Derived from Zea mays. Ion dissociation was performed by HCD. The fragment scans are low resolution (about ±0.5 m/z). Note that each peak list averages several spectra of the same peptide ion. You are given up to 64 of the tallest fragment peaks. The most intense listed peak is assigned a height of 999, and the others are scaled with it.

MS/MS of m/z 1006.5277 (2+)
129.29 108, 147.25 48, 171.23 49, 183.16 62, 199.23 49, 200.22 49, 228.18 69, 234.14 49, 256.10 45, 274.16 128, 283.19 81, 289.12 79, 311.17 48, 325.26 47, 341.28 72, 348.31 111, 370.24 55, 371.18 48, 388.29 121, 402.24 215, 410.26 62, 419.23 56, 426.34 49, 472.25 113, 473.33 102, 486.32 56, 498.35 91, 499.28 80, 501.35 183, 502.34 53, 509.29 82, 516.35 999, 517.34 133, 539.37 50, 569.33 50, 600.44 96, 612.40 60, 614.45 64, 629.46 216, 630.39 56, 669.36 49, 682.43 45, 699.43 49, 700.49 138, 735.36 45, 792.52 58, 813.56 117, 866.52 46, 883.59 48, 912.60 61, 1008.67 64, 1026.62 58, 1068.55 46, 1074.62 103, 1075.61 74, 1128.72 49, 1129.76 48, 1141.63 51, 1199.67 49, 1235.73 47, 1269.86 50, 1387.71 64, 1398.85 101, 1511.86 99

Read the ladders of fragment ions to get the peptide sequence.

Neutral mass 2011.041 Da (precursor m/z 1006.5277, 2+).

Series: y; read from: C-terminus; start: water plus a proton (19.018):
y1 147.25: +128.23 = K/Q
y2 234.14: +86.89 = S
y3 348.31: +114.17 = N
y4 419.23: +70.92 = A
y5 516.35: +97.12 = P
y6 629.46: +113.11 = L/I
y7 700.49: +71.03 = A
y8 813.56: +113.07 = L/I
y9 912.60: +99.04 = V
y10 1026.62: +114.02 = N
y11 1141.63: +115.01 = D
y12 1269.86: +128.23 = K/Q
y13 1398.85: +128.99 = E
y14 1511.86: +113.01 = L/I
Between the last y ion and the whole peptide (MH+): 500.19 = a gap of unknown composition

Reading the b ions from the N-terminus, with a proton (1.007) as the start:
b2 274.16: +273.15 = maybe S + W; order not shown
b3 402.24: +128.08 = K/Q
b4 501.35: +99.11 = V
b5 614.45: +113.10 = L/I
b 1199.67: +585.22 = a gap of unknown composition

From these steps alone: [273.15](K/Q)VLE(K/Q)DNVLALPANS(K/Q). Leu and Ile weigh the same, so both are written L.

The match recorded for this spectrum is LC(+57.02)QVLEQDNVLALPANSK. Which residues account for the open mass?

Gap 273.15 -> LC(+57.02) (273.115)
Its calculated mass is 2011.041 Da, and the precursor gives 2011.041.

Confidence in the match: very strong
Ions assigned: y1 at 147.25 | y2 at 234.14 | b2-H2O at 256.10 | b2 at 274.16 | y3 at 348.31 | b3 at 402.24 | y4 at 419.23 | y5-H2O at 498.35 | b4 at 501.35 | b4 isotope at 502.34 | y5 at 516.35 | y5 isotope at 517.34 | y6-NH3 at 612.40 | b5 at 614.45 | y6 at 629.46 | y6 isotope at 630.39 | y7-H2O at 682.43 | y7 at 700.49 | y8 at 813.56 | y9 at 912.60 | y10-H2O at 1008.67 | y10 at 1026.62 | y11 at 1141.63 | b10 at 1199.67 | y12 at 1269.86 | y13 at 1398.85 | y14 at 1511.86